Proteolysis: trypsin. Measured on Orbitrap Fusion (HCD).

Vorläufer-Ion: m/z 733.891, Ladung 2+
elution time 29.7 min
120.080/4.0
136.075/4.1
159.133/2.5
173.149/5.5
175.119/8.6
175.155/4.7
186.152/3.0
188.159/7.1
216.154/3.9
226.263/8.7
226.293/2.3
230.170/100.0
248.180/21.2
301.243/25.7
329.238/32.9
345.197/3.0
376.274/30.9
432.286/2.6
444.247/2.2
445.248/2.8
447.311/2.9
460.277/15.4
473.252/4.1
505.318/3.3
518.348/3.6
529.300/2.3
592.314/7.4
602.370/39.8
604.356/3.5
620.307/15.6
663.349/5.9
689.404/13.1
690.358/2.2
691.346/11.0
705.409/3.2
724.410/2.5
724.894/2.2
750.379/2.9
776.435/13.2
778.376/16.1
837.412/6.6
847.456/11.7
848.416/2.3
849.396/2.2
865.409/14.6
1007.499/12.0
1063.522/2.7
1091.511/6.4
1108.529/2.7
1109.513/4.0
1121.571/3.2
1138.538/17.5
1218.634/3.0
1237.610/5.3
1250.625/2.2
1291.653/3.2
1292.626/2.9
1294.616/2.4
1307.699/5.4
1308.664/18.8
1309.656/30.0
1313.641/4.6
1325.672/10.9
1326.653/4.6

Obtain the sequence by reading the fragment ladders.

Precursor m/z = 733.891, charge = 2+, neutral mass = 1465.767 Da.

Beginning at water plus a proton (19.018), read the y ions from the C-terminus:
y1 376.274: +357.256 = K(+229.16)
y2 505.318: +129.044 = E
y3 602.370: +97.052 = P
y4 689.404: +87.034 = S
y5 776.435: +87.031 = S
y7 1007.499: +231.064 = a gap that could be A + C(+57.02)
y8 1138.538: +131.039 = M
Last y -> MH+ (whole peptide): 328.24 = V with the terminal +229.16

Beginning at a proton (1.007), read the b ions from the N-terminus:
b1 329.238: +328.231 = V with the terminal +229.16
b2 460.277: +131.039 = M
b3 620.307: +160.030 = C(+57.02)
b4 691.346: +71.039 = A
b5 778.376: +87.030 = S
b6 865.409: +87.033 = S
b8 1091.511: +226.102 = a gap that could be E + P
Whole peptide (MH+, less water) minus the last b ion: 357.25 = K(+229.16)

The peptide matched here is (+229.16)-VMC(+57.02)ASSPEK(+229.16); its mass is calculated as 1465.767 Da.

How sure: 99%
Matched peaks:
tag ion: 230.17
y3: 602.37
b1: 329.24
y1: 376.27
a1: 301.24
y8: 1138.54
b5: 778.38
b3: 620.31
b2: 460.28
b6: 865.41
y5: 776.44
y4: 689.40
y7: 1007.50
b4: 691.35
a3: 592.31
a6: 837.41
b8: 1091.51
a4: 663.35
y2: 505.32
a5: 750.38
a2: 432.29